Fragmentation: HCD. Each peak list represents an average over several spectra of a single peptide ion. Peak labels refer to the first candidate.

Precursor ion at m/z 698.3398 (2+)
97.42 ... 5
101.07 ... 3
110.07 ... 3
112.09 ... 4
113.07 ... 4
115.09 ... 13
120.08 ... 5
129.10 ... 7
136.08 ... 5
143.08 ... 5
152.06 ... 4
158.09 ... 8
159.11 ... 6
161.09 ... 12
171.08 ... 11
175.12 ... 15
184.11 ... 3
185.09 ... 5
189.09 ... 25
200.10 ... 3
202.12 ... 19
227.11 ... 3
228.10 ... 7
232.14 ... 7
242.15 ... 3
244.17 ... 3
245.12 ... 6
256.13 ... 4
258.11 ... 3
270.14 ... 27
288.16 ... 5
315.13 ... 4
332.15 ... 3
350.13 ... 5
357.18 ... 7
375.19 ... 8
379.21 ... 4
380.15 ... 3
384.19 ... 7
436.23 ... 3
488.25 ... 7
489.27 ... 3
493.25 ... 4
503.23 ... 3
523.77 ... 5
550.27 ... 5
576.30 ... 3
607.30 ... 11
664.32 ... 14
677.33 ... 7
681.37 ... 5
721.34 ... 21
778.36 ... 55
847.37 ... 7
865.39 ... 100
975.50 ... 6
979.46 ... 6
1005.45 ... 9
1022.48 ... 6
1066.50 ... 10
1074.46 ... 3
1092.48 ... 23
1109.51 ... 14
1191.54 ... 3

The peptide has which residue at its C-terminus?
Arginine [R].

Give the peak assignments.
- 175.12: y1 +R
- 232.14: y2 +G
- 379.21: y3 +F
- 436.23: y4 +G
- 493.25: y5 +G
- 550.27: y6 +G
- 607.30: y7 +G
- 664.32: y8 +G
- 721.34: y9 +G
- 778.36: y10 +G
- 865.39: y11 +S
- 189.09: b2 +TS
- 288.16: b3 +V
- 375.19: b4 +S
- 158.09: y1-NH3
- 847.37: y11-H2O
- 171.08: b2-H2O
- 270.14: b3-H2O
- 357.18: b4-H2O
- 161.09: a2
- 112.09: R-NH3 immonium
- 120.08: F immonium

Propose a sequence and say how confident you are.
TSVSRSGGGGGGGFGR
Match confidence: firm

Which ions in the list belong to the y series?
y1, y2, y3, y4, y5, y6, y7, y8, y9, y10 and y11.

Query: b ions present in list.
b2, b3 and b4.